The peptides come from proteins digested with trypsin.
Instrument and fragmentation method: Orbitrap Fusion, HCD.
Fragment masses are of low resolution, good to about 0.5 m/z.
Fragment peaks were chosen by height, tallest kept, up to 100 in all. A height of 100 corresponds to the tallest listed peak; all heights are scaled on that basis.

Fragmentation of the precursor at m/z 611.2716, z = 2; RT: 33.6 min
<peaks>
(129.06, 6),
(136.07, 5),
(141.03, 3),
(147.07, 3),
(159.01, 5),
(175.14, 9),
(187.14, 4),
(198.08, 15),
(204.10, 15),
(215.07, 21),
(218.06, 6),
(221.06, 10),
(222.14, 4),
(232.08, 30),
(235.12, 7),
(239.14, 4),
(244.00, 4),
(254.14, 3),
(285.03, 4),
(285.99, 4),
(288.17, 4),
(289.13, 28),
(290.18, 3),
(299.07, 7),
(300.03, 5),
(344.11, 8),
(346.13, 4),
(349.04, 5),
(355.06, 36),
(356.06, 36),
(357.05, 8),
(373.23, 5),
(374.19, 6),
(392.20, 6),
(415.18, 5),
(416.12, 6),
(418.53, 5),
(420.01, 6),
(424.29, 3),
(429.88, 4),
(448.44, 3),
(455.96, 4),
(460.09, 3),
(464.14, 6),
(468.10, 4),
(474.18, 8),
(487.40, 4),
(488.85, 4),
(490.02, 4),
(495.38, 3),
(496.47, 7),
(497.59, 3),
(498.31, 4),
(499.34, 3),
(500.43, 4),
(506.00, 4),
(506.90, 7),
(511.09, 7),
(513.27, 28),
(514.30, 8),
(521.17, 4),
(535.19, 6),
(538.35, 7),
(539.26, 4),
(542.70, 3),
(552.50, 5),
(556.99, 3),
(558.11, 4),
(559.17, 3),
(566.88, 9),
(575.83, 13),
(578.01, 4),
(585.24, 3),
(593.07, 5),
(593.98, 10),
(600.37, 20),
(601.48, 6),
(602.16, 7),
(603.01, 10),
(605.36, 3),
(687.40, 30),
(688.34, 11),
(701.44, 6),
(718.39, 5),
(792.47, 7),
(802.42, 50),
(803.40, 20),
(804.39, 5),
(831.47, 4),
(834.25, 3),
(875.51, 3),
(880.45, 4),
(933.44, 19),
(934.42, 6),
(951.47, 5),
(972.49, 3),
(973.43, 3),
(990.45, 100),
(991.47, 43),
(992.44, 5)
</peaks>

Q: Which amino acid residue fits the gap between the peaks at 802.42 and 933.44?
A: The match is methionine (M): gap 131.02, residue mass 131.04.

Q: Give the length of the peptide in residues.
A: It has 11 residues.

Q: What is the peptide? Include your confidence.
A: AC(cam)GMDSSPQLR
Reliability: firm

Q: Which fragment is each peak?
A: 175.14 -> y(1), 288.17 -> y(2), 513.27 -> y(4), 600.37 -> y(5), 687.40 -> y(6), 802.42 -> y(7), 933.44 -> y(8), 990.45 -> y(9), 575.83 -> y(10)²⁺, 232.08 -> b(2), 289.13 -> b(3), 535.19 -> b(5), 972.49 -> y(9)-H2O, 973.43 -> y(9)-NH3, 566.88 -> y(10)-H2O²⁺, 215.07 -> b(2)-NH3, 204.10 -> a(2), 392.20 -> a(4), 514.30 -> y(4)+i, 601.48 -> y(5)+i, 688.34 -> y(6)+i, 803.40 -> y(7)+i, 991.47 -> y(9)+i